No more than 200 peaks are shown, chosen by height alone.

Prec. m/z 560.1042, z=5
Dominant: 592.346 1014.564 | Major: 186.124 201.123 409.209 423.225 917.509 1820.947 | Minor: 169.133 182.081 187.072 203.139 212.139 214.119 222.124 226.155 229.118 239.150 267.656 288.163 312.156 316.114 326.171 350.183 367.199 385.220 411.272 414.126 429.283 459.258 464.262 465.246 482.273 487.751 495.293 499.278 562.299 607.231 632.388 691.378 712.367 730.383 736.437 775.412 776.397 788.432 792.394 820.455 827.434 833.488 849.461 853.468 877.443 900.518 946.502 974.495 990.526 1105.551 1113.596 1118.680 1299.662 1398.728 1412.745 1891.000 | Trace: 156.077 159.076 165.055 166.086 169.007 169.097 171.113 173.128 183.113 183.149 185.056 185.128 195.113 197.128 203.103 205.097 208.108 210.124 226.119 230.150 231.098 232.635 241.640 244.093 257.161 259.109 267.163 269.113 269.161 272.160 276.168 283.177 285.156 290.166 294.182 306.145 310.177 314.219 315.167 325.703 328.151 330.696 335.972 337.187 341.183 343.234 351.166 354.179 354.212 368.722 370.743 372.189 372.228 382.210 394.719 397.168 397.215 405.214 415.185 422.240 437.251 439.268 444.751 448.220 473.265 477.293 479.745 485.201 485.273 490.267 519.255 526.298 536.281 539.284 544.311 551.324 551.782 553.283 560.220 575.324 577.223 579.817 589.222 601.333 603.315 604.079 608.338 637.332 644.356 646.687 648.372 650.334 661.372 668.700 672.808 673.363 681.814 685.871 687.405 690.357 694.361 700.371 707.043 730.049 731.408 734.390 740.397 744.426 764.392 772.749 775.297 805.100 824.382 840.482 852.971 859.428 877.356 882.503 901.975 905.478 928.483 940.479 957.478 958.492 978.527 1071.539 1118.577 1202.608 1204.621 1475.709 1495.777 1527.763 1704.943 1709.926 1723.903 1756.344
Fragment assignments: 592.35 (y5); 1014.56 (y9); 917.51 (y8); 423.23 (int PPLD); 201.12 (int DL-CO); 409.21 (int PPVD); 186.12 (int GK); 1891.00 (y17); 495.29 (y4); 411.27 (int PKGK); 775.41 (b7-H2O); 239.15 (b2-H2O); 776.40 (b7-NH3); 385.22 (b3); 465.25 (b4-NH3); 226.16 (int PK); 367.20 (y3); 182.08 (y1); 312.16 (int PVD); 459.26 (y8 2+); 482.27 (b4); 229.12 (int DL); 187.07 (int GE); 562.30 (b5-NH3); 326.17 (int PLD); 288.16 (y5-NH3 2+); 820.46 (y7); 464.26 (b4-H2O); 212.14 (int KT-H2O); 946.50 (b9-NH3); 169.13 (int PV-CO); 310.18 (y2); 159.08 (int GE-CO); 668.70 (y18 3+); 661.37 (b6-NH3); 241.64 (b4 2+); 257.16 (b2); 226.12 (int QP); 197.13 (int PV); 294.18 (int PPV); 171.11 (int LG); 444.75 (b8-H2O 2+); 330.70 (b6-H2O 2+); 648.37 (int PPLDPK); 195.11 (int PP); 341.18 (int DPK); 232.64 (b4-H2O 2+); 852.97 (y15 2+); 575.32 (y5-NH3); 283.18 (int PKG); 372.19 (int GEGK); 230.15 (int KT); 314.22 (int KGK); 1704.94 (y15); 244.09 (int GEG); 405.21 (int KEF); 707.04 (y19 3+); 315.17 (int EGK); 290.17 (b5 2+); 397.22 (b7 2+); 608.34 (int PLDPKG); 415.19 (int DLGE); 637.33 (y11-NH3 2+); 422.24 (int QPPV); 473.27 (b9-H2O 2+); 354.21 (int KQP)
Best candidate: QKQPPVDLGEGKTKEFPPLDPKGKY - 0.99
PTMs: none
Chemical formula: C128H202N32O38
Monoisotopic mass: 2795.4858 Da
Precursor error: -0.4 ppm
Matched intensity: 54%
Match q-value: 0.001
Measured neutral mass: 2795.485 Da
Termini: one end was not made by the enzyme

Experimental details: The analysed material came from Caenorhabditis elegans. Sample conditions: strain: syp-4::ha(ie29); gfp::cosa-1(meIs8); genotype: HA-tagged SYP-4, GFP-tagged COSA-1; material: meiotic nuclei from germline; time: young adult (48 hours after L1); medium: peptone-enriched nematode growth medium with E. coli OP50; treatment: bait: anti-HA antibody (SYP-4::HA); extract: anti-HA immunoprecipitation, in-gel digestion. enzyme=chymotrypsin.